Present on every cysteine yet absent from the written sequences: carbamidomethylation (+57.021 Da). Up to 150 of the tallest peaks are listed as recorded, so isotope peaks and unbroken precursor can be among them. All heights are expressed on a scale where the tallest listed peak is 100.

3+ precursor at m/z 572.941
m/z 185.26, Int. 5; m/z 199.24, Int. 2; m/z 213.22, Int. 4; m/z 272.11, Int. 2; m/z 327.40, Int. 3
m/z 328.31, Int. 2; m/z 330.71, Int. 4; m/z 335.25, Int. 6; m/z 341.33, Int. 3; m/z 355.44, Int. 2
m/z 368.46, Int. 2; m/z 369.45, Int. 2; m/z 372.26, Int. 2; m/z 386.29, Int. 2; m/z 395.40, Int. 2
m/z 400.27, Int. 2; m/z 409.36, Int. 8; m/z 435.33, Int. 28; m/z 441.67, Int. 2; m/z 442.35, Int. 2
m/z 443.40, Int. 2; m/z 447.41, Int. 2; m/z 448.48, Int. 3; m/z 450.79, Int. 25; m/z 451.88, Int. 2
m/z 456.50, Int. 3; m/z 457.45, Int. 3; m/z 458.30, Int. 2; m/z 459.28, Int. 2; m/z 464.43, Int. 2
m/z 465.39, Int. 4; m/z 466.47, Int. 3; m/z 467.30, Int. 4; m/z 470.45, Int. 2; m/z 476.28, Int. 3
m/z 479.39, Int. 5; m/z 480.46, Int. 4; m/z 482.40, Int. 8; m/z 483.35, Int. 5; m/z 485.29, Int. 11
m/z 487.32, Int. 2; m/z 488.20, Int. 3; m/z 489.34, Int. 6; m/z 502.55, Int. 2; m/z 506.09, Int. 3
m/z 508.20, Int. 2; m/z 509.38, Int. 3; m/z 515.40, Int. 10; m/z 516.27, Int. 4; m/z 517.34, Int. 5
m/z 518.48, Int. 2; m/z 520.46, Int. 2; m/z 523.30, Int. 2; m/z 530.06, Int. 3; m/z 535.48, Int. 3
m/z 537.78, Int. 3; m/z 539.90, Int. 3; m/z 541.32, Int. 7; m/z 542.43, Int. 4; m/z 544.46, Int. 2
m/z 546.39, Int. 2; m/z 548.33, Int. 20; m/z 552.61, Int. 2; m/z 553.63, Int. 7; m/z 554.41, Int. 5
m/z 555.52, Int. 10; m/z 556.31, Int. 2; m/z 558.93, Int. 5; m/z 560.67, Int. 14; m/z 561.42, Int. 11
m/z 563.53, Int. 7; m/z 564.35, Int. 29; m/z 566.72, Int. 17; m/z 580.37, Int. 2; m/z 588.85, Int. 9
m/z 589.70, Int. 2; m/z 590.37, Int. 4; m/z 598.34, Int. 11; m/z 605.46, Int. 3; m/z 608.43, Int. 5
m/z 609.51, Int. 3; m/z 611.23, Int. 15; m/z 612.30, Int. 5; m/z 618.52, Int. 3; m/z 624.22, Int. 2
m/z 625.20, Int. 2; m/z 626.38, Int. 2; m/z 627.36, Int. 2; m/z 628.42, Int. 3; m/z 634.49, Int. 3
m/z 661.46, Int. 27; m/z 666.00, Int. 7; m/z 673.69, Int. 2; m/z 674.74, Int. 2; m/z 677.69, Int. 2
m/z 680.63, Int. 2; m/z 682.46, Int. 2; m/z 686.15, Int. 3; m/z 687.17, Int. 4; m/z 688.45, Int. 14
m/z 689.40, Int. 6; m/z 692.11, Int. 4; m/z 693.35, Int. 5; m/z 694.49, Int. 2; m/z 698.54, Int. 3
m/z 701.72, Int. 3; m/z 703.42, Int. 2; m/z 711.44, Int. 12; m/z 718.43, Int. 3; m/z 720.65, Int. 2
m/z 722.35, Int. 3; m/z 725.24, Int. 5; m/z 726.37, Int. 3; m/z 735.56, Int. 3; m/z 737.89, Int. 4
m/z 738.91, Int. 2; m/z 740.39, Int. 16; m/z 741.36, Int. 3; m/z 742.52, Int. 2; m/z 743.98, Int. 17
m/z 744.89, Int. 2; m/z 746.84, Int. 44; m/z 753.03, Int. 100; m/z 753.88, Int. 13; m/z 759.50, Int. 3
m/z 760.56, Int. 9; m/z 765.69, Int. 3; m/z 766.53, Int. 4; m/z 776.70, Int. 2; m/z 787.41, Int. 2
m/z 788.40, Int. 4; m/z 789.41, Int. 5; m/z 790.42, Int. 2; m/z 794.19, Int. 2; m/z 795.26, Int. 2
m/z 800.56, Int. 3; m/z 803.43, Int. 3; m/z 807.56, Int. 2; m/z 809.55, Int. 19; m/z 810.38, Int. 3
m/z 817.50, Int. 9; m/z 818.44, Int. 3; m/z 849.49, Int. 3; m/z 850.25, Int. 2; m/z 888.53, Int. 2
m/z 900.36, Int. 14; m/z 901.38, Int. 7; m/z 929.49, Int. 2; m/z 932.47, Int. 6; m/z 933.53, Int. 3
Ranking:
- VLKEAFECEEFSTK | very high
Explained intensity: 34% | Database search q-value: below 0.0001 | Protein match: EF-hand domain-containing protein (A0A8W8MDN1) | Neutral mass: 1715.801 Da | Residues the ladder does not order: E4-A5, S12-K14
Ions assigned: 335.25 y3, 482.40 y4, 611.23 y5, 740.39 y6, 900.36 y7, 450.79 y7 2+, 515.40 y8 2+, 588.85 y9 2+, 753.03 y12 2+, 809.55 y13 2+, 213.22 b2, 341.33 b3, 541.32 b5, 688.45 b6, 817.50 b7, 409.36 b7 2+, 743.98 y12-H2O 2+, 612.30 y5 iso1, 689.40 b6 iso1, 741.36 y6 iso1, 818.44 b7 iso1, 901.38 y7 iso1

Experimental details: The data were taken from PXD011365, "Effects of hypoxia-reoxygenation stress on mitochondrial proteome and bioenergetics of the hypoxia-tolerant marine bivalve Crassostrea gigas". The sample was sourced from Magallana gigas. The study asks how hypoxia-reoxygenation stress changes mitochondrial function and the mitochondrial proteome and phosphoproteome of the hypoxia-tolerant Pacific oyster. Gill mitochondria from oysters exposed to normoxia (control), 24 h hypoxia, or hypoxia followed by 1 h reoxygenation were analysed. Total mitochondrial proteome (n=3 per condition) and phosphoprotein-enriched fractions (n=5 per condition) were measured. The peptides result from digestion with trypsin. Fragment masses are of low resolution, good to about 0.5 m/z.